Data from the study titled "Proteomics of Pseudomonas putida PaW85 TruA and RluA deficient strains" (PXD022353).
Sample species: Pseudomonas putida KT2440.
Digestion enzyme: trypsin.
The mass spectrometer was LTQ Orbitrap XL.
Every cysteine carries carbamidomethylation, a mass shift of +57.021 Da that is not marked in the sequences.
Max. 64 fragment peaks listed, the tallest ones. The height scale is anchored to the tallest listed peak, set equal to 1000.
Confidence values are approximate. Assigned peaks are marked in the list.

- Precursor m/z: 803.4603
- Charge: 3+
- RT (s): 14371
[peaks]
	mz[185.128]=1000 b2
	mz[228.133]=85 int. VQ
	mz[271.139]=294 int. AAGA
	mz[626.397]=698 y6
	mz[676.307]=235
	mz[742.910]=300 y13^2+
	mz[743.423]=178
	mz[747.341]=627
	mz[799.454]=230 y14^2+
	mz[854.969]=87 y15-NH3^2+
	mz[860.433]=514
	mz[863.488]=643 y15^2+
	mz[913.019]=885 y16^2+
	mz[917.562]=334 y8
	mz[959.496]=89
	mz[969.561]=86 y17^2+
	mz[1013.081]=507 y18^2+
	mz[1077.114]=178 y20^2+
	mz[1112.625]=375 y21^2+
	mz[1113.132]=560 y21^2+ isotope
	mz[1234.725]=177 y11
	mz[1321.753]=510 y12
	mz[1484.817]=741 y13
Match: IAAGASLVQIYSGFIYKGPALIR, confident
Precursor mass error: -1.5 ppm
Bond coverage: 12 of 22
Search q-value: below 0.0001
Source protein: Dihydroorotate dehydrogenase (quinone) (pyrD, Q88L40)
Protein positions: 307-329
Protein's organism: Pseudomonas putida